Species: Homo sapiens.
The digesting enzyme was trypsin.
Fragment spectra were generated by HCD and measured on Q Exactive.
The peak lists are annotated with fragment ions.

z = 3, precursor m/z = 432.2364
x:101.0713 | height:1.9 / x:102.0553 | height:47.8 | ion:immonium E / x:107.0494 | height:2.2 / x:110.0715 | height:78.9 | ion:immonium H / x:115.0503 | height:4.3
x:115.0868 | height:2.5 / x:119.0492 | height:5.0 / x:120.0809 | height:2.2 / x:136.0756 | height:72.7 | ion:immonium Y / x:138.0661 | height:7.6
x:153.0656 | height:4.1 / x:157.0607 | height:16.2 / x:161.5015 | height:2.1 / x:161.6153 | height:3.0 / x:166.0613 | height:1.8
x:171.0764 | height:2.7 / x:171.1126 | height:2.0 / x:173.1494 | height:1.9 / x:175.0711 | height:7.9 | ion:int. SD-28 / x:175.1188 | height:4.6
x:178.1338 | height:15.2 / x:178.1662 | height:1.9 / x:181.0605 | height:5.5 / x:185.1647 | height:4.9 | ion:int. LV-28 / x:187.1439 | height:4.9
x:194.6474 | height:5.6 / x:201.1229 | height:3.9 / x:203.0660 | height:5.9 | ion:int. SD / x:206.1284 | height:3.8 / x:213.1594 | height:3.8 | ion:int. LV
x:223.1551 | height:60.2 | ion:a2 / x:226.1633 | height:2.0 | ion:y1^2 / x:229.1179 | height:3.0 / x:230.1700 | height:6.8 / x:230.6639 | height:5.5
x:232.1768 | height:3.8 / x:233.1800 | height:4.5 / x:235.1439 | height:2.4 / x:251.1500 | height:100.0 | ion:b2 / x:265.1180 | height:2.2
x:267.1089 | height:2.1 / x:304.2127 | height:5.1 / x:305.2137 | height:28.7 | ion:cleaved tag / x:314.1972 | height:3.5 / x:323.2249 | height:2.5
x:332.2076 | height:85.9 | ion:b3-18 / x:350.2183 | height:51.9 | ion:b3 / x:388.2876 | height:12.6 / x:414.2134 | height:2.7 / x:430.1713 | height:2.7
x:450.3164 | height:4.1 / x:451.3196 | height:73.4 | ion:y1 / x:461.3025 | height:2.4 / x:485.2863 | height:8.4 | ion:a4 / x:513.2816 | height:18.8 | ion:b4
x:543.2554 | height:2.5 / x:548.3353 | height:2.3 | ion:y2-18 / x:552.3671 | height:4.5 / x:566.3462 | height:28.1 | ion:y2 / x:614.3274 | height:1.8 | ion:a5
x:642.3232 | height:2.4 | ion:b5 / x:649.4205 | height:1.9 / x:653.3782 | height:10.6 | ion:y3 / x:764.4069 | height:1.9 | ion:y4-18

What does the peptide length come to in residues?
Peptide length = 8 residues.

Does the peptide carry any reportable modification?
Yes. Present: a TMTpro tag on K8.

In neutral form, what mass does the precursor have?
1293.687 Da, calculated as (m/z − 1.00728) × 3.

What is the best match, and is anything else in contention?
HLVYESDK[+304.2071]
Confidence: 0.99